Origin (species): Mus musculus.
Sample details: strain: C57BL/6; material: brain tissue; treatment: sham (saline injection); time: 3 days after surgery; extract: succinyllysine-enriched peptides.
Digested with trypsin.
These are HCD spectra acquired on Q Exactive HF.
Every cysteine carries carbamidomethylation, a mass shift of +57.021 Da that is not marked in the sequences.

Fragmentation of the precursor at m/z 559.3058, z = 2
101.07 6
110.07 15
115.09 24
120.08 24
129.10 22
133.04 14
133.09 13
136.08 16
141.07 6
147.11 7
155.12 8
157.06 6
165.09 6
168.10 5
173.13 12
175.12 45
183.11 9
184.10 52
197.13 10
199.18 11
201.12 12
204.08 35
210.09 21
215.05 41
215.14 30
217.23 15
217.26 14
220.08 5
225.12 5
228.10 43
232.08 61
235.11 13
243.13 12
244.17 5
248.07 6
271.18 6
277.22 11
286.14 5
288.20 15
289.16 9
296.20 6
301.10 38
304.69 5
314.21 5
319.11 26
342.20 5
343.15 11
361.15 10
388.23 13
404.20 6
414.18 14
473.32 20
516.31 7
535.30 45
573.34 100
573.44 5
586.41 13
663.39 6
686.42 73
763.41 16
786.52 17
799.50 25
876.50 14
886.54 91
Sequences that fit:
#1 ACSLLGK(succ)LR (high)
Modified residues: succinylation on K7
Formula: C47H84N14O15S
Calculated monoisotopic mass: 1116.5961 Da
Mass error: +0.8 ppm
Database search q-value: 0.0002
Source protein: Aspartate--tRNA ligase, mitochondrial (Dars2, Q8BIP0)
Position in protein: 447-455
Protein's organism: Mus musculus
Neutral mass: 1116.597 Da
Order not fixed by the main ion series: A1-C2
Matched peaks: y1 175.12; y2 288.20; y3 516.31; y4 573.34; y5 686.42; y6 799.50; y7 886.54; b2 232.08; b3 319.11; y2-NH3 271.18; b3-H2O 301.10; b4-H2O 414.18; a2 204.08; SL-CO internal 173.13; SL-H2O internal 183.11; SL internal 201.12; CS-CO internal 220.08; CS internal 248.07; GK(succ) internal 286.14; SLL-H2O internal 296.20; SLL internal 314.21; K(succ)L internal 342.20; CSL-H2O internal 343.15; CSL internal 361.15; Imm-C(cam) 133.04